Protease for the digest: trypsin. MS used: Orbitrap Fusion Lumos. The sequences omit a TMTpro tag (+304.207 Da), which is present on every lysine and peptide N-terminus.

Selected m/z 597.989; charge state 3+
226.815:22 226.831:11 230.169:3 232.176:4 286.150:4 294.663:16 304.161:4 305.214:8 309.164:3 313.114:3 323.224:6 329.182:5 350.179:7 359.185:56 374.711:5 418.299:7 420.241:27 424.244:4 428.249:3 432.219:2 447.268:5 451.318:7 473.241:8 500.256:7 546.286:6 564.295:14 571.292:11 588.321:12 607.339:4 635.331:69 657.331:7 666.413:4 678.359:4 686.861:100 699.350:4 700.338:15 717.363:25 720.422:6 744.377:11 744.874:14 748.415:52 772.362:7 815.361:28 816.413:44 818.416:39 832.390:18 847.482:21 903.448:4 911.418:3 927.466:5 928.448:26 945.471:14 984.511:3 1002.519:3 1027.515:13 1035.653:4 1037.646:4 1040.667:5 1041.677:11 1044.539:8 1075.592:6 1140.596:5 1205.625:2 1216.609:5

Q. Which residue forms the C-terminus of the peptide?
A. Arginine, i.e. R.

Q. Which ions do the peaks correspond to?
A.
304.161  y(2)
588.321  y(5)
294.663  y(5)++
717.363  y(6)
359.185  y(6)++
832.390  y(7)
945.471  y(8)
473.241  y(8)++
1044.539  y(9)
686.861  y(13)++
420.241  b(1)
564.295  b(3)
635.331  b(4)
748.415  b(5)
847.482  b(6)
1075.592  b(8)
286.150  y(2)-H2O
500.256  y(4)-NH3
571.292  y(5)-NH3
699.350  y(6)-H2O
700.338  y(6)-NH3
350.179  y(6)-H2O++
815.361  y(7)-NH3
927.466  y(8)-H2O
928.448  y(8)-NH3
1027.515  y(9)-NH3
1140.596  y(10)-NH3
546.286  b(3)-H2O
607.339  a(4)
720.422  a(5)
329.182  internal GSAL
305.214  tag ion

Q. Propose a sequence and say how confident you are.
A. N[Deamidated]GSALVIDEAGRER (99%)

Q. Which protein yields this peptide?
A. DNA-directed RNA polymerase subunit beta' (rpoC, Q6MJ10), residues 965 to 978.

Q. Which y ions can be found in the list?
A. y2, y5, y6, y7, y8, y9 and y13.

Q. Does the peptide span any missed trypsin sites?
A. 1, namely after R12.